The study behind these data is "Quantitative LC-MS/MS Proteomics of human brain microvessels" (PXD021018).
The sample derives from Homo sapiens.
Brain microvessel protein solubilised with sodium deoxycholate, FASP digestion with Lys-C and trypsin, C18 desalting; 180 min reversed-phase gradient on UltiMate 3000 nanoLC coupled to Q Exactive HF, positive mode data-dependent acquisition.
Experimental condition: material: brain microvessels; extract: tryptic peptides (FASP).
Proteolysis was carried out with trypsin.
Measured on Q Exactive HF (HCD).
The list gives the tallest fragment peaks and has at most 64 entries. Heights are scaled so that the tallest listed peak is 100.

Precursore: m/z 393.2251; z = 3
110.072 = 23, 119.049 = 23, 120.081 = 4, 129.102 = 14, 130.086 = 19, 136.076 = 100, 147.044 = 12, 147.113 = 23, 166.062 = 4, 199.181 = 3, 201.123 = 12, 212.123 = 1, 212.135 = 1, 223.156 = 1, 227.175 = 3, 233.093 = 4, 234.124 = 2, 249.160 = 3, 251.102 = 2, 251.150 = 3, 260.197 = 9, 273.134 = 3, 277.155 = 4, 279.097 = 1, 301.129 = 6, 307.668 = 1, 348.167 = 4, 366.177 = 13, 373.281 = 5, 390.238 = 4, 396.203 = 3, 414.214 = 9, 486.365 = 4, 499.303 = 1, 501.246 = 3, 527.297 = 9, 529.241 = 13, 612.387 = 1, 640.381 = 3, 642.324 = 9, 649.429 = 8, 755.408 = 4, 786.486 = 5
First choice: YDIHYILIK, 99%
Theoretical neutral mass: 1176.6543 Da
Error: -0.7 ppm
Termini: one end was not made by the enzyme
Identified fragments: 110.072 is H immonium, 129.102 is y1-18, 130.086 is y1-17, 136.076 is Y immonium, 147.113 is y1, 199.181 is internal IL-28, 223.156 is internal IH-28, 227.175 is internal IL, 249.160 is internal YI-28, 251.102 is a2, 251.150 is internal IH, 260.197 is y2, 273.134 is internal HY-28, 277.155 is internal YI, 279.097 is b2, 301.129 is internal HY, 366.177 is internal DIH, 373.281 is y3, 390.238 is internal YIL, 414.214 is internal IHY, 486.365 is y4, 501.246 is a4, 527.297 is internal IHYI, 529.241 is b4, 649.429 is y5, 786.486 is y6